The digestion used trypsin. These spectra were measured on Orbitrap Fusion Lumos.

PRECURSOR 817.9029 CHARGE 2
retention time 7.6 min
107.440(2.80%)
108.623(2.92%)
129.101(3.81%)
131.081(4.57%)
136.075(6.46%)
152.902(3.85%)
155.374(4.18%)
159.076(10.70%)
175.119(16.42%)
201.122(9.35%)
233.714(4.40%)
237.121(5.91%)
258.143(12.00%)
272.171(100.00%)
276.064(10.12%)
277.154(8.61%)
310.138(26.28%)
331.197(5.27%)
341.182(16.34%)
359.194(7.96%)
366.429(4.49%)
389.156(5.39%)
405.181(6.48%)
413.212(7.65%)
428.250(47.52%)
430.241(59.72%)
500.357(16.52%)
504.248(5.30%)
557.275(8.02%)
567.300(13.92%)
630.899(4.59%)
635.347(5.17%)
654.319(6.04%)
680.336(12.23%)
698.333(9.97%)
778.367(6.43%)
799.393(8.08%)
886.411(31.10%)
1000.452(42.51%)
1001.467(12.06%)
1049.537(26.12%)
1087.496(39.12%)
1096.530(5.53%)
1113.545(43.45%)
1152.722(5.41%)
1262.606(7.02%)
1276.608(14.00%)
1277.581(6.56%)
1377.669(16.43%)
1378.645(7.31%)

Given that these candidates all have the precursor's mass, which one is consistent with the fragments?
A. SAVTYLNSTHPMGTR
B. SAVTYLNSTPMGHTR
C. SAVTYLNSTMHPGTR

C: SAVTYLNSTMHPGTR. Series b and y, matched ions: 13 for A, 13 for B and 15 for C.

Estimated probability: 99%
Ions assigned: a(2) = 131.081 | imm Y = 136.075 | b(2) = 159.076 | y(1) = 175.119 | int(VT) = 201.122 | b(3) = 258.143 | int(YL) = 277.154 | a(4) = 331.197 | b(4)-H2O = 341.182 | b(4) = 359.194 | y(4)-NH3 = 413.212 | y(4) = 430.241 | b(5)-H2O = 504.248 | y(10)(2+) = 557.275 | y(5) = 567.300 | b(6) = 635.347 | y(6)-H2O = 680.336 | y(6) = 698.333 | y(7) = 799.393 | y(8) = 886.411 | y(9) = 1000.452 | y(10)-NH3 = 1096.530 | y(10) = 1113.545 | y(11) = 1276.608 | y(12) = 1377.669